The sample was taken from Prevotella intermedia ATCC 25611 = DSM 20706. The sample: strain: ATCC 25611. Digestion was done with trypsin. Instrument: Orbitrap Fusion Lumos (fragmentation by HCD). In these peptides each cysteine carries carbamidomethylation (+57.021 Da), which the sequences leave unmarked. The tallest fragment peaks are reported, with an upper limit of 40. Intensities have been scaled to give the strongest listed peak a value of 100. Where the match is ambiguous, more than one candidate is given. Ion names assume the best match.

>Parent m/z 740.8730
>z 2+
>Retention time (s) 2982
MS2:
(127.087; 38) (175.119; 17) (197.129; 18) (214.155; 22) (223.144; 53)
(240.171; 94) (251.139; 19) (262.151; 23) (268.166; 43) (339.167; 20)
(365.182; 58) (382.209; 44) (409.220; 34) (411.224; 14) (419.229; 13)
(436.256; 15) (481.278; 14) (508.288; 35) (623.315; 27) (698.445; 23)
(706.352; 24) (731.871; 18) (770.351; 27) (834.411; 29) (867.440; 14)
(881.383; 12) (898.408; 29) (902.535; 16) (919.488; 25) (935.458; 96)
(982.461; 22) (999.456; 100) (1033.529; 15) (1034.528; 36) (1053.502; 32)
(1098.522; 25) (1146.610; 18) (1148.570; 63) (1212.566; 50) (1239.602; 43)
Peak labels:
175.119  y1+ +R
867.440  y7+
982.461  y8+ +D
1053.502  y9+ +A
1239.602  y11+ +SV
411.224  b4-NH3+
481.278  b5-H2O+
214.155  a2+
731.871  prec-H2O++
First choice: QISVADMFAETIR
Estimated confidence: probable
Modified residues: none; Monoisotopic mass: 1479.7392 Da; Error: -5.2 ppm; Share of listed intensity explained: 15%; Bonds covered: 5 of 12; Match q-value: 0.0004; Precursor neutral mass: 1479.731 Da